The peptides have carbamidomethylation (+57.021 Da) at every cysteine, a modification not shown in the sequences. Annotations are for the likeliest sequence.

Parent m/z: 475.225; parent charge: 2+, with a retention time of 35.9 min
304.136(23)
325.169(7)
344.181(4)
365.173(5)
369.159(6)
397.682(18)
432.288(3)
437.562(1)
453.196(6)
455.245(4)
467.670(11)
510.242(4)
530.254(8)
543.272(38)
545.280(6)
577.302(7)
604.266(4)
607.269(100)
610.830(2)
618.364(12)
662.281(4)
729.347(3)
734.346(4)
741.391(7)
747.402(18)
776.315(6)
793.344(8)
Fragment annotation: 304.136 = y_5++ | 325.169 = b_3-H2O | 453.196 = y_3 | 543.272 = y_5-CH4SO | 607.269 = y_5 | 729.347 = y_6-CH4SO | 776.315 = y_6-NH3 | 793.344 = y_6
Peptide call: GVWPGM(+15.99)MR
Match confidence: 50%
Runners-up: GVWPGMM(+15.99)R (40%)
Observed mass: 948.435 Da

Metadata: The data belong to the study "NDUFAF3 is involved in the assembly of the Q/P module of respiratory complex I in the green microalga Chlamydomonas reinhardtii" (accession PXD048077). Organism: Chlamydomonas reinhardtii. Sample conditions: material: purified mitochondria; extract: immunoprecipitation eluate. The proteins underwent trypsin digestion. The experiment used Q Exactive as its mass spectrometer.